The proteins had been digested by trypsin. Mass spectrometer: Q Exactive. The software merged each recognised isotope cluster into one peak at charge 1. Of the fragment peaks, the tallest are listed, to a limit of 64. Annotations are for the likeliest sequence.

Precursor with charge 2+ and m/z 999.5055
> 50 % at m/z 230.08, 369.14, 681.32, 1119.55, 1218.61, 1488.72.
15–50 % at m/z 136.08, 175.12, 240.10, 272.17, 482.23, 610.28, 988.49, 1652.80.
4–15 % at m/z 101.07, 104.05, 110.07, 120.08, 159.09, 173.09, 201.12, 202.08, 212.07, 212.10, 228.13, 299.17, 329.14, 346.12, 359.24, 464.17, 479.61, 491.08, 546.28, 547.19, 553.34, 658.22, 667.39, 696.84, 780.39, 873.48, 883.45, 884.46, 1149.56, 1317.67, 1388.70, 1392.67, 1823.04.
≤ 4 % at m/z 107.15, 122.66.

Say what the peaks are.
imm. Q at 101.07; imm. M at 104.05; y1 at 175.12; a2 at 212.10; int. QV at 228.13; b2 at 240.10; int. QAV at 299.17; int. AEQ at 329.14; y3 at 359.24; b3 at 369.14; b4 at 482.23; b5 at 610.28; b6 at 681.32; b7 at 780.39; y8 at 873.48; y9 at 988.49; y10 at 1119.55; y11 at 1218.61; y12 at 1317.67; y13 at 1388.70

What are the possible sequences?
[Gln->pyro-Glu]-QQELQAVVMDSAEQVALR
Conf.: 99%
Alternatives: -

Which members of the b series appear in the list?
b2, b3, b4, b5, b6 and b7.

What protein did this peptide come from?
Uncharacterized protein (Tb11.01.4370, Q382S8), residues 98 to 115.

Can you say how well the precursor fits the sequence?
Expected m/z 999.5017; deviation +3.8 ppm.

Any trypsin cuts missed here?
The peptide contains none.